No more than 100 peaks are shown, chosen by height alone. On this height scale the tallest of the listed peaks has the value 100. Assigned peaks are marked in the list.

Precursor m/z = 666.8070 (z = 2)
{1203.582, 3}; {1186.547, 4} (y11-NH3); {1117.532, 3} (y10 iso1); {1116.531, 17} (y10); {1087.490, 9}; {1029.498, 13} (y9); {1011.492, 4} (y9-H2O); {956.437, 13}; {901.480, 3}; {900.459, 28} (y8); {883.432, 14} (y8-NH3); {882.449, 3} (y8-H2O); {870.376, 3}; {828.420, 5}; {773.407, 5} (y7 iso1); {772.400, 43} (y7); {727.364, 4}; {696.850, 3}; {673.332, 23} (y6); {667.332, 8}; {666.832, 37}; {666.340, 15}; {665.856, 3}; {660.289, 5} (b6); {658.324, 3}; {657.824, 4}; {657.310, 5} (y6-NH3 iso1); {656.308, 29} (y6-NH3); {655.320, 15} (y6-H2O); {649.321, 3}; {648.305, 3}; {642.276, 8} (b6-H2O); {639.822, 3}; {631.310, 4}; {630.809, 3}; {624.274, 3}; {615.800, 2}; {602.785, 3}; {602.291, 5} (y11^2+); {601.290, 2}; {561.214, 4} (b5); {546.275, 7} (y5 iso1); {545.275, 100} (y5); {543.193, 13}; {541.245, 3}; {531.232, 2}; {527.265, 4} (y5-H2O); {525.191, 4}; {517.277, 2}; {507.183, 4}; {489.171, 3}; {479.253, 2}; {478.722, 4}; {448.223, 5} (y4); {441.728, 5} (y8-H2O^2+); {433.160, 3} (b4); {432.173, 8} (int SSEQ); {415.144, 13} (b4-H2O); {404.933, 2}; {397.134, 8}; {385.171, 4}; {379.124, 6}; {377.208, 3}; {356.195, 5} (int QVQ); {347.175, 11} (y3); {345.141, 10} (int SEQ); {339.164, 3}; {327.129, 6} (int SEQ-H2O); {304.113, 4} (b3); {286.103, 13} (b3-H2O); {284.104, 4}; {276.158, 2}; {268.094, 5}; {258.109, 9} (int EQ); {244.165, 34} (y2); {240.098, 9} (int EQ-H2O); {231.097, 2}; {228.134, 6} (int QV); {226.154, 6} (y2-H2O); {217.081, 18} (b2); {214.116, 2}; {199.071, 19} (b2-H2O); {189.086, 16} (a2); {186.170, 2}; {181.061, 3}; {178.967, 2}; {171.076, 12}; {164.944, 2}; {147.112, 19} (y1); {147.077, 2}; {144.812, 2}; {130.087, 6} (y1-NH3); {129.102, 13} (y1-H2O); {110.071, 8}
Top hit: ESSEQVQPTCPK
Confidence in the match: confident
Other candidates: none close
Elemental formula: C54H89N15O22S; Monoisotopic mass: 1331.6027 Da; Precursor mass error: -2.5 ppm; Intensity explained: 70%; Backbone bonds with an ion: 11 of 11; Precursor neutral mass: 1331.599 Da

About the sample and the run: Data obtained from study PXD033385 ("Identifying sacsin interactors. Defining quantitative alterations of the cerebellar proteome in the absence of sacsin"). Organisms in this study: Homo sapiens and Mus musculus. Recorded for this sample: strain: C57BL/6; material: cerebellum; genotype: wild type; extract: whole tissue lysate (8 M urea); method: Orbitrap Exploris 480. Enzyme: trypsin. MS/MS fragmentation: HCD.